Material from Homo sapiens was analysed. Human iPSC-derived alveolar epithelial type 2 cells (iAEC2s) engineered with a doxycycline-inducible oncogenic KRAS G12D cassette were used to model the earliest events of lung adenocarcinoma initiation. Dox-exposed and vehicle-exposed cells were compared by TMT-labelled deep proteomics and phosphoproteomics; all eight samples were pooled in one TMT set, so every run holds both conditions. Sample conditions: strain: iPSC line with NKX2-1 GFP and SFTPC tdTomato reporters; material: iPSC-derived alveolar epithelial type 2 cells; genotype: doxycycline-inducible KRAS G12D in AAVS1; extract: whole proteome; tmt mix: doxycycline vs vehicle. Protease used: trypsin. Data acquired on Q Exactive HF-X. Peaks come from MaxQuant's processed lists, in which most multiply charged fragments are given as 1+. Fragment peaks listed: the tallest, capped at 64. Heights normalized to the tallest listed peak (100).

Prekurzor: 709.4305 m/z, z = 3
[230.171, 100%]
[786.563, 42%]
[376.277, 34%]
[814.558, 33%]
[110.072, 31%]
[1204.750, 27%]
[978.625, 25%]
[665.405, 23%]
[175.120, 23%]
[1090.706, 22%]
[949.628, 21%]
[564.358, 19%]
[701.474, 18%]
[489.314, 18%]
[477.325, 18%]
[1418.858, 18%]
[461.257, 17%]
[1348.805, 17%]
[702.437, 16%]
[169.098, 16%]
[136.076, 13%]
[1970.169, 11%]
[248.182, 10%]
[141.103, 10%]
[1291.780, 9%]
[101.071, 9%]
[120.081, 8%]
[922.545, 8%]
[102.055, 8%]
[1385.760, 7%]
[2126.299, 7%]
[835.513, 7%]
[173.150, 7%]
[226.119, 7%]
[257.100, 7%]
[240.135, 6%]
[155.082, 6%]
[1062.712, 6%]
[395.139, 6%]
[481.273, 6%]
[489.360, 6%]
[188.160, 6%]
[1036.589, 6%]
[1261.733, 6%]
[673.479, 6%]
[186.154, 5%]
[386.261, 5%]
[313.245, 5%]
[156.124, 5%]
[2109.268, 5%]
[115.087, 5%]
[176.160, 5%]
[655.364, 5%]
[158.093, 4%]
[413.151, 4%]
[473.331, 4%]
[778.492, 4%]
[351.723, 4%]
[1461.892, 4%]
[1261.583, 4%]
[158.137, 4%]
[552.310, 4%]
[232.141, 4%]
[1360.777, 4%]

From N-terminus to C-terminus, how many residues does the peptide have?
Number of residues: 13.

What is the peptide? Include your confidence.
[TMT6plex]-K[TMT6plex]NIYLNSGLTSTK[TMT6plex] (confidence 0.99)

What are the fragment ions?
| m/z | ion |
|---|---|
| 376.277 | y1 |
| 477.325 | y2 |
| 564.358 | y3 |
| 665.405 | y4 |
| 778.492 | y5 |
| 835.513 | y6 |
| 922.545 | y7 |
| 1036.589 | y8 |
| 701.474 | b2 |
| 814.558 | b3 |
| 489.314 | b4 2+ |
| 1090.706 | b5 |
| 1204.750 | b6 |
| 1291.780 | b7 |
| 1348.805 | b8 |
| 1461.892 | b9 |
| 673.479 | a2 |
| 786.563 | a3 |
| 1062.712 | a5 |
| 2126.299 | prec |
| 136.076 | imm(Y) |
| 230.171 | intact tag |

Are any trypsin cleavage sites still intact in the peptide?
n = 1; after K1.

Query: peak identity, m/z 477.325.
m/z 477.325 is labelled y2, which refers to the last 2 residues (TK), charge 1+.

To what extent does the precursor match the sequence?
-0.9 ppm, based on a calculated m/z of 709.4311.

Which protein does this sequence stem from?
Disintegrin and metalloproteinase domain-containing protein 17 (ADAM17, P78536), residues 376 to 388.